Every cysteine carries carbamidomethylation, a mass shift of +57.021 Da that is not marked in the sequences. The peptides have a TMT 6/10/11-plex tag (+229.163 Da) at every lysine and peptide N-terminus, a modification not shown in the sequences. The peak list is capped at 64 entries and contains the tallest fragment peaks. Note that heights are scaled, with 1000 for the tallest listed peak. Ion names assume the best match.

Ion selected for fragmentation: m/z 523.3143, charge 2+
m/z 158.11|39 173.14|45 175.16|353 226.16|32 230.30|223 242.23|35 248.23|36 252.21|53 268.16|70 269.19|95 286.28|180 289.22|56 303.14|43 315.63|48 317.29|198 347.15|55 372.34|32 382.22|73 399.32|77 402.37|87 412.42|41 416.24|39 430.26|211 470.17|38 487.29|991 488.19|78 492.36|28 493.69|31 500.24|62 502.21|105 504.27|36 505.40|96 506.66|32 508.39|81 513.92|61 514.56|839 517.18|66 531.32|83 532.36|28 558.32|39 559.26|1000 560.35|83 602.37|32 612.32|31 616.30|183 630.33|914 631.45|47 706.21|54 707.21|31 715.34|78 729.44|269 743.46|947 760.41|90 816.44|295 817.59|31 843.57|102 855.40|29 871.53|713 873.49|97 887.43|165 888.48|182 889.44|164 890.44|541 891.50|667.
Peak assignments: 175.16 y(1) | 303.14 y(2) | 416.24 y(3) | 487.29 y(4) | 616.30 y(5) | 729.44 y(6) | 317.29 b(1) | 430.26 b(2) | 559.26 b(3) | 630.33 b(4) | 743.46 b(5) | 871.53 b(6) | 158.11 y(1)-NH3 | 399.32 y(3)-NH3 | 412.42 b(2)-H2O | 612.32 b(4)-H2O | 289.22 a(1) | 402.37 a(2) | 531.32 a(3) | 602.37 a(4) | 514.56 p-H2O++ | 488.19 y(4) 13C | 560.35 b(3) 13C | 631.45 b(4) 13C
Interpretation: SIEALQR
Confidence: firm
Not ruled out: none close
Formula: C42[13C]4H81N12[15N]O14; Monoisotopic mass: 1044.6130 Da; Intensity explained: 64%; Cleavages seen: 6 of 6; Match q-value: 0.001; Source protein: Nucleolar RNA-associated family protein (PAPYR_12486, A0ABQ8U1U5); Order taken from the database: none

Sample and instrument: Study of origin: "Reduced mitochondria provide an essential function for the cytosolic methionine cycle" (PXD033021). Biological source: Paratrimastix pyriformis. Peptides were generated by digestion with trypsin. Acquisition details: instrument Orbitrap Fusion, fragmentation CID. The fragment scans are low resolution (about ±0.5 m/z).